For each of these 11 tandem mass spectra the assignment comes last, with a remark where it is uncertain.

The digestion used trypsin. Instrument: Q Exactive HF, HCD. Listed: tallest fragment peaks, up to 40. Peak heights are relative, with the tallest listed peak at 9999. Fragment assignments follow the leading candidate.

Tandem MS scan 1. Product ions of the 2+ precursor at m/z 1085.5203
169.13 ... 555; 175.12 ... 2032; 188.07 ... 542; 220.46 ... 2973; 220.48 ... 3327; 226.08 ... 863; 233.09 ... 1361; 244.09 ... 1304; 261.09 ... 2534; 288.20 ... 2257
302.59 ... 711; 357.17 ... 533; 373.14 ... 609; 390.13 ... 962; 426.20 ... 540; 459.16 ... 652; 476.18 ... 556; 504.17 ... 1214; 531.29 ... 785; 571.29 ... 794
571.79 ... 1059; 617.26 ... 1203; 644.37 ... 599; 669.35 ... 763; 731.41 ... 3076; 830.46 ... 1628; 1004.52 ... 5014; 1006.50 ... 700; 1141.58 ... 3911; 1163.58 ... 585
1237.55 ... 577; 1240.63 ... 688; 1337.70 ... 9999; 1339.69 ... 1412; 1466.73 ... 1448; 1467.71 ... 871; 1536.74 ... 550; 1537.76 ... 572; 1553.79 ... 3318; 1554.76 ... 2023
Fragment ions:
m/z 1337.70: y11
m/z 1004.52: y8
m/z 1141.58: y9
m/z 1553.79: y13
m/z 731.41: y6
m/z 261.09: b2
m/z 288.20: y2
m/z 175.12: y1
m/z 830.46: y7
m/z 1466.73: y12
m/z 233.09: a2
m/z 244.09: int. EN
m/z 504.17: b4
m/z 617.26: b5
m/z 571.79: y9++ isotope
m/z 390.13: b3
m/z 226.08: int. EN-H2O
m/z 571.29: y9++
m/z 531.29: y4
m/z 669.35: y11++
m/z 1240.63: y10
m/z 373.14: int. EEN
m/z 644.37: y5
m/z 476.18: a4
m/z 1536.74: y13-NH3
m/z 357.17: int. ENL
Proposed peptides:
- MEENLSEPVHC[Propionamide]VSLNEIR - 0.75
Measured neutral mass: 2169.026 Da

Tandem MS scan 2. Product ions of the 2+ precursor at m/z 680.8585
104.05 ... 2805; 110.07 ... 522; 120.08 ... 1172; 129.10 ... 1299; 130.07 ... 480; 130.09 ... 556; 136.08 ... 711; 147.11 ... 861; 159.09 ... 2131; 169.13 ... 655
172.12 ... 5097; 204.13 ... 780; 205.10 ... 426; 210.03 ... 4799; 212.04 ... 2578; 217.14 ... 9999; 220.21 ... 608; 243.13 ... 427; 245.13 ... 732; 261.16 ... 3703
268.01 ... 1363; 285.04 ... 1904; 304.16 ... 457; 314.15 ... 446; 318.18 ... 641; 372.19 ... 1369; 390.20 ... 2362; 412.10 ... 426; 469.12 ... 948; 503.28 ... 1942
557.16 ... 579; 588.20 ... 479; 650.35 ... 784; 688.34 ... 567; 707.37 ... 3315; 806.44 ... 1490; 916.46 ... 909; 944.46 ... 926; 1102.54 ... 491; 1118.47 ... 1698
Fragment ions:
m/z 159.09: immonium W
m/z 944.46: b9
m/z 916.46: a9
m/z 136.08: immonium Y
m/z 688.34: b6
Proposed peptides:
- GRPVYDGQAWVL - 0.45
- TRNRASVANGGEK picked at isotope +1 - 0.05
The fragments do not clearly separate these candidates.
Measured neutral mass: 1359.702 Da

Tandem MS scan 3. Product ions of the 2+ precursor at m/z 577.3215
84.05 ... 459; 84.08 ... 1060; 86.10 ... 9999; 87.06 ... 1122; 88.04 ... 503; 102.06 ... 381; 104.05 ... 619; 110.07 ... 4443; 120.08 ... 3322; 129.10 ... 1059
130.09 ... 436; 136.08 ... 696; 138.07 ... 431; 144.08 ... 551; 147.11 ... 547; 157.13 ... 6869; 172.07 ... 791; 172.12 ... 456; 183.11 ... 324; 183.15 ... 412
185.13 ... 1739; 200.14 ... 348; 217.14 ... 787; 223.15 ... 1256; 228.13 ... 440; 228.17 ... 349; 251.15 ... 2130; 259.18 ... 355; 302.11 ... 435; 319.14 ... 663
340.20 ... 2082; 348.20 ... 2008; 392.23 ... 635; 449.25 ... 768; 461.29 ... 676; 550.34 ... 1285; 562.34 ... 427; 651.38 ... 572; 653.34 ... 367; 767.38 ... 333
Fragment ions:
m/z 86.10: immonium L/I
m/z 157.13: a2
m/z 110.07: immonium H
m/z 120.08: immonium F
m/z 251.15: int. LH
m/z 340.20: y3
m/z 348.20: int. PLH
m/z 185.13: b2
m/z 550.34: y5
m/z 223.15: int. LH-CO
m/z 87.06: immonium N
m/z 172.07: int. NG
m/z 449.25: int. TPLH
m/z 319.14: int. NGF
m/z 651.38: y6
m/z 144.08: int. NG-CO
m/z 228.13: int. LN
m/z 200.14: int. LN-CO
Proposed peptides:
- ALNGFTPLHIA - 0.60
Measured neutral mass: 1152.628 Da

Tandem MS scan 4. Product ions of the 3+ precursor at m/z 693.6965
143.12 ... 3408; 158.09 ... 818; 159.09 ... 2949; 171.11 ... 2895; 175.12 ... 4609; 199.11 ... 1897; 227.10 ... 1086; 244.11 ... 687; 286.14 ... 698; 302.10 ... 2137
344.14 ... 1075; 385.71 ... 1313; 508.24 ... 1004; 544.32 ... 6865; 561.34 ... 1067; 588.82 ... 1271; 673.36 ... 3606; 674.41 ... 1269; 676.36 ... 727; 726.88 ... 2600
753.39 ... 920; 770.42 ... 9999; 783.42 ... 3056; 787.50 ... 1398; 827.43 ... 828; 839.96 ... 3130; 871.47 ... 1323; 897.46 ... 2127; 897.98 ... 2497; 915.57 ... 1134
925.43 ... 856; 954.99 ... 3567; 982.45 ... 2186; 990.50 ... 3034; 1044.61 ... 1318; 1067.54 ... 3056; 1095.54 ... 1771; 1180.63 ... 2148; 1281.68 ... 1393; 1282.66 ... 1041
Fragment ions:
m/z 770.42: y7
m/z 544.32: y5
m/z 175.12: y1
m/z 673.36: y6
m/z 954.99: y17++
m/z 143.12: a2
m/z 839.96: y15++
m/z 783.42: y14++
m/z 1067.54: a10
m/z 990.50: y18++
m/z 171.11: b2
m/z 726.88: y13++
m/z 982.45: b9
m/z 302.10: int. ADD
m/z 199.11: int. TP
m/z 1095.54: b10
m/z 871.47: y8
m/z 385.71: y7++
m/z 227.10: int. PE
m/z 344.14: int. DDL
m/z 753.39: y7-NH3
m/z 925.43: b8
m/z 158.09: y1-NH3
m/z 286.14: b3
Proposed peptides:
- VADDLLFEGLLTPEGAQIR with a sodium ion in place of a proton (+21.982 Da); the site is not settled - 0.90
Measured neutral mass: 2078.068 Da

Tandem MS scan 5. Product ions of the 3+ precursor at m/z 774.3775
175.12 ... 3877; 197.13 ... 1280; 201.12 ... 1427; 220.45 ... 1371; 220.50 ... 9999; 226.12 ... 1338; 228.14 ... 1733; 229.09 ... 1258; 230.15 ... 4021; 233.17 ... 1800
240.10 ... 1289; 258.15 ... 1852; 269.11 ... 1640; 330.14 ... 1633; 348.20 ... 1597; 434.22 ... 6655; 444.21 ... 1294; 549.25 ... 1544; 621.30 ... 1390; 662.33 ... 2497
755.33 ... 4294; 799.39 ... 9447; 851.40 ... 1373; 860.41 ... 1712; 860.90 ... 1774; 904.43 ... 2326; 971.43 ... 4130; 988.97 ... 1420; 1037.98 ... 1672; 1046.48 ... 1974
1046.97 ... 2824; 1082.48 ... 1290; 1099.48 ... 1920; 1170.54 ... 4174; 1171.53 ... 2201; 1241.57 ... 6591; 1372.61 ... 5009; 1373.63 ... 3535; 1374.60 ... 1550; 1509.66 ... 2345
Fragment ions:
m/z 799.39: y6
m/z 434.22: y3
m/z 1241.57: y11
m/z 1372.61: y12
m/z 755.33: y13++
m/z 1170.54: y10
m/z 971.43: y8
m/z 230.15: b2
m/z 175.12: y1
m/z 662.33: y5
m/z 1509.66: y13
m/z 1046.48: y19++
m/z 1099.48: y9
m/z 258.15: b5++
m/z 860.41: y15++
m/z 1037.98: y19-NH3++
m/z 269.11: int. HM
m/z 348.20: int. PIH
m/z 549.25: y4
m/z 201.12: int. LS
m/z 988.97: y18++
m/z 851.40: y15-H2O++
m/z 1082.48: y9-NH3
Proposed peptides:
- TKN[Deamidated]GLSPIHMAAQGDHLDC[Carbamidomethyl]VR - 0.95
Bond coverage: 15 of 20 | Measured neutral mass: 2320.111 Da

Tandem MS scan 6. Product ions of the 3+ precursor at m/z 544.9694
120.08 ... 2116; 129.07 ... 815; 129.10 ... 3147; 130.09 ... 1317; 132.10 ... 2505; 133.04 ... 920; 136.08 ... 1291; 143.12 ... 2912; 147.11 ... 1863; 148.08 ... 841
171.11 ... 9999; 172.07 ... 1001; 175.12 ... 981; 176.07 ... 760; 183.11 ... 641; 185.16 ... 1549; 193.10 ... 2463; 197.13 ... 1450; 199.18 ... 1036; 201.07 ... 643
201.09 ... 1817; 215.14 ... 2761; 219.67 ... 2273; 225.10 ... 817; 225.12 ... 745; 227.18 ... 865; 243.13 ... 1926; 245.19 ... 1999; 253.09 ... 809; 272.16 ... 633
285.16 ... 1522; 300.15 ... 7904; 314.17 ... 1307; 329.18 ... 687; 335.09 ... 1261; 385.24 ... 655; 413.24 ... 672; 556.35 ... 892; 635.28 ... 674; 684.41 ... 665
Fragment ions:
m/z 129.10: y1-H2O
m/z 147.11: y1
m/z 130.09: y1-NH3
m/z 556.35: y5
m/z 329.18: y3-NH3
m/z 684.41: y7
Proposed peptides:
- [Formyl]-ISEILLDHGAPIQAK - 0.25
Measured neutral mass: 1631.886 Da

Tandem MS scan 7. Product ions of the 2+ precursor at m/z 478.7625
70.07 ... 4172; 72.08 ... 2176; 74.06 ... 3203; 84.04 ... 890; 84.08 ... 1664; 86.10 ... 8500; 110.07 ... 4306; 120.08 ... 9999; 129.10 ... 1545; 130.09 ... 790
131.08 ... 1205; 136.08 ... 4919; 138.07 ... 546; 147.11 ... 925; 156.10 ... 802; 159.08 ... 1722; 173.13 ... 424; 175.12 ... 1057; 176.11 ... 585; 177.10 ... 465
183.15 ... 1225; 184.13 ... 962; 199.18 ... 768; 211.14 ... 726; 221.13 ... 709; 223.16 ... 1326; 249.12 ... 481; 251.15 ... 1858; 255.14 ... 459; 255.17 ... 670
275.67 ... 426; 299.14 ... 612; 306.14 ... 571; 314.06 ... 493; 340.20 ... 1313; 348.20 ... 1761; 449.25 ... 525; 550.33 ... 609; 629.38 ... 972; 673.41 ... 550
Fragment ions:
m/z 120.08: immonium F
m/z 86.10: immonium L/I
m/z 110.07: immonium H
m/z 70.07: immonium P
m/z 74.06: a1
m/z 251.15: int. LH
m/z 348.20: int. PLH
m/z 159.08: b2
m/z 223.16: int. LH-CO
m/z 340.20: y3
m/z 183.15: int. PL-CO
m/z 131.08: a2
m/z 211.14: int. PL
m/z 221.13: int. FT-CO
m/z 550.33: y5
m/z 306.14: b3
m/z 249.12: int. FT
m/z 275.67: y5++
Proposed peptides:
- TGFTPLHIA - 0.35
Measured neutral mass: 955.510 Da

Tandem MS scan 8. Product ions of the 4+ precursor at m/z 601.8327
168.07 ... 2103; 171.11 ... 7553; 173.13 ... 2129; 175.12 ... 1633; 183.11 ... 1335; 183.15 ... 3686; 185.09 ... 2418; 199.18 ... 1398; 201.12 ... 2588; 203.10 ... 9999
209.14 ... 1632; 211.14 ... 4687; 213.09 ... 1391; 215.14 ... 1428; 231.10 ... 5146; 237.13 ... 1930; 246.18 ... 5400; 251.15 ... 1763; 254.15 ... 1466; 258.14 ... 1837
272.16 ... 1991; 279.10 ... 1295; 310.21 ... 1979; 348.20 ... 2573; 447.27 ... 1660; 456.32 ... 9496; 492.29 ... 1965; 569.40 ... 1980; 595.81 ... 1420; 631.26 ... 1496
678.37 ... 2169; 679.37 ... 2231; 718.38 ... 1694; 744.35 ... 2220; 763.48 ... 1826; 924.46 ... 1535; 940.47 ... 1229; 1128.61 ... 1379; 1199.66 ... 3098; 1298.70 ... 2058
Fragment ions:
m/z 456.32: y4
m/z 171.11: b2
m/z 246.18: y2
m/z 1199.66: y11
m/z 348.20: int. PLH
m/z 272.16: b3
m/z 569.40: y5
m/z 310.21: int. PIV
m/z 258.14: int. SGL
m/z 763.48: y7
m/z 447.27: int. PLHV
m/z 254.15: b3-H2O
m/z 1128.61: y10
Proposed peptides:
- AVTESGLTPLHVASFMGHLPIVK - 0.90
Bond coverage: 8 of 22 | Measured neutral mass: 2403.302 Da

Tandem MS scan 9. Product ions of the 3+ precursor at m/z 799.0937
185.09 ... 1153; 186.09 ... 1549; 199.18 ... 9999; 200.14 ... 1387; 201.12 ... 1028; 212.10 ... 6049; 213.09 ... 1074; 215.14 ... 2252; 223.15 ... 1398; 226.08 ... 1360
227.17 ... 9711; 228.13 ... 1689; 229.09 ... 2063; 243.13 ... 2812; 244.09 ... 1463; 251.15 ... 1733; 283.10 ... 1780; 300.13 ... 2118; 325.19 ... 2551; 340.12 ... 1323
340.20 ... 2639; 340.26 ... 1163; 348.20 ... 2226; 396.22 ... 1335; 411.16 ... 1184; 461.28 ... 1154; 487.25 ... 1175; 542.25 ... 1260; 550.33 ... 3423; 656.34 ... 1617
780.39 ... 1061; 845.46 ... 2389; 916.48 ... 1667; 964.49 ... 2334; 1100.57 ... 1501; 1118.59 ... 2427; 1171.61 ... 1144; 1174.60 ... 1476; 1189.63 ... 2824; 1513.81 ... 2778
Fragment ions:
m/z 199.18: a2
m/z 227.17: b2
m/z 212.10: int. NP
m/z 550.33: y5
m/z 1189.63: y12
m/z 243.13: int. LE
m/z 1513.81: y15
m/z 340.20: y3
m/z 325.19: int. PNL
m/z 1118.59: y11
m/z 845.46: y8
m/z 215.14: int. LE-CO
m/z 348.20: int. PLH
m/z 300.13: int. NNA
m/z 229.09: int. NN
m/z 251.15: int. LH
m/z 228.13: int. NL
m/z 186.09: int. NA
m/z 244.09: int. EN
m/z 223.15: int. LH-CO
m/z 200.14: int. NL-CO
m/z 226.08: int. EN-H2O
m/z 396.22: int. PNLA
m/z 340.26: b3
m/z 461.28: int. PLHI
m/z 1171.61: y12-H2O
Proposed peptides:
- LLLENNANPNLATTAGHTPLHIA - 0.90
Bond coverage: 8 of 22 | Measured neutral mass: 2394.259 Da

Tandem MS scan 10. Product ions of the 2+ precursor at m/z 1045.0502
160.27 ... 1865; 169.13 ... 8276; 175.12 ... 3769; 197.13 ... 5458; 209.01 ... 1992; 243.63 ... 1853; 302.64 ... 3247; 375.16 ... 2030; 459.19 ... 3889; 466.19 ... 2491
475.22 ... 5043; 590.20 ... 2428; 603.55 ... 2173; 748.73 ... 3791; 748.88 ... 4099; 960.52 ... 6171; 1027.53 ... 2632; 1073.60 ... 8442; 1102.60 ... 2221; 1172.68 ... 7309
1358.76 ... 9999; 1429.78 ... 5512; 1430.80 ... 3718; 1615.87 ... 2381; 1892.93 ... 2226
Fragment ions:
m/z 1358.76: y12
m/z 1073.60: y10
m/z 169.13: a2
m/z 1172.68: y11
m/z 960.52: y9
m/z 1429.78: y13
m/z 197.13: b2
m/z 475.22: b4
m/z 175.12: y1
m/z 1892.93: y17
Proposed peptides:
- PVYDGQAWVLAAVAC[Carbamidomethyl]TVLR - 0.90
Bond coverage: 8 of 18 | Measured neutral mass: 2088.086 Da

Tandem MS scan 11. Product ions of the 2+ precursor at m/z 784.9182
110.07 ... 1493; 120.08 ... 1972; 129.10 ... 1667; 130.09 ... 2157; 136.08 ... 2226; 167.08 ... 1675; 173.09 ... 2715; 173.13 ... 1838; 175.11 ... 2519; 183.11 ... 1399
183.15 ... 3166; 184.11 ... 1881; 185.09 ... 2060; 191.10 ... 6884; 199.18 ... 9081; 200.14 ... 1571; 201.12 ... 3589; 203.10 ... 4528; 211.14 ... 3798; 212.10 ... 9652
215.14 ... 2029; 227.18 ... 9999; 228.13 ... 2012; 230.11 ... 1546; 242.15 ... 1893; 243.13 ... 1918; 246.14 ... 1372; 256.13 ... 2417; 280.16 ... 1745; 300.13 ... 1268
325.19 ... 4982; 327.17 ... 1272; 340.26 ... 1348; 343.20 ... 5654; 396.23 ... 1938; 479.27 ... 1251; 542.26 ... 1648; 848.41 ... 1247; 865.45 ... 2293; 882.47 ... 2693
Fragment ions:
m/z 227.18: b2
m/z 199.18: a2
m/z 191.10: y2
m/z 325.19: int. PNL
m/z 173.09: y2-H2O
m/z 882.47: b8
m/z 865.45: b8-NH3
m/z 396.23: int. PNLA
m/z 340.26: b3
Proposed peptides:
- LLLENNANPNLATTA - 0.70
Measured neutral mass: 1567.822 Da